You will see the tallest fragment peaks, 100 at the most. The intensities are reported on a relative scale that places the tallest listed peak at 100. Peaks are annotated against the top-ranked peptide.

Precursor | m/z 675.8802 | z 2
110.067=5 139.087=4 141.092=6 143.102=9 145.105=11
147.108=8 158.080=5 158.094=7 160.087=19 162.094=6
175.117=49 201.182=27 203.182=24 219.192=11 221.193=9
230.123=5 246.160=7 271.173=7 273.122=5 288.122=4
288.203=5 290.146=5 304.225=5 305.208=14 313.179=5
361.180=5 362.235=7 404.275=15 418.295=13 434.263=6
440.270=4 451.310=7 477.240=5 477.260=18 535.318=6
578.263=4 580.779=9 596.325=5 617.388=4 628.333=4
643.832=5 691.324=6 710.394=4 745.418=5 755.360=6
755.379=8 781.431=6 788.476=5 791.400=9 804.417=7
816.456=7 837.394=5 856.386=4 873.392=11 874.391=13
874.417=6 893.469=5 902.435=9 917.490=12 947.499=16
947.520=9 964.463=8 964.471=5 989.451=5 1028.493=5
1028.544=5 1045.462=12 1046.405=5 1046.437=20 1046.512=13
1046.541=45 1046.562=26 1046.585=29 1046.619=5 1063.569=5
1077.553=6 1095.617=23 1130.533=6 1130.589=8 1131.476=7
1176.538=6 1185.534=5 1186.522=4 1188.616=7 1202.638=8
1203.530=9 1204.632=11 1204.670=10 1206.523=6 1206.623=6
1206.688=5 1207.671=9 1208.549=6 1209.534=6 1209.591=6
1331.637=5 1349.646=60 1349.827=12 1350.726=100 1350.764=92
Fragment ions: parent = 1350.764, y1 = 175.117, y9 = 947.499, b1 = 404.275, y2-NH3 = 271.173, y1-NH3 = 158.094, y8 = 816.456, b2 = 535.318, b8 = 1063.569, y2 = 288.203, b6 = 893.469, y7 = 745.418
Likeliest peptide: (+304.21)-VMAEGTAVLR, probability 0.90
Modified residues: an iTRAQ 8-plex tag on the N-terminus; Molecular formula: C51[13C]7H103N16[15N]O17S; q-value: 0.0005; Source protein: MOB-like protein phocein (Mob4, Q6PEB6); Order taken from the database: E4-T6, A7-V8

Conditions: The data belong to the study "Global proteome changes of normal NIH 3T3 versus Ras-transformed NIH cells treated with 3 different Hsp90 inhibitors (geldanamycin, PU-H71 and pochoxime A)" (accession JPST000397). The sample derives from Mus musculus. Recorded for this sample: material: cultured fibroblast cells; time: 24 h treatment; medium: DMEM with 10% fetal bovine serum; mixed in run: normal NIH-3T3 and Ras-transformed NIH-3T3 cells treated with vehicle (DMSO), geldanamycin, PU-H71 or pochoxime A. Protease: trypsin. The instrument in this experiment was TripleTOF 5600.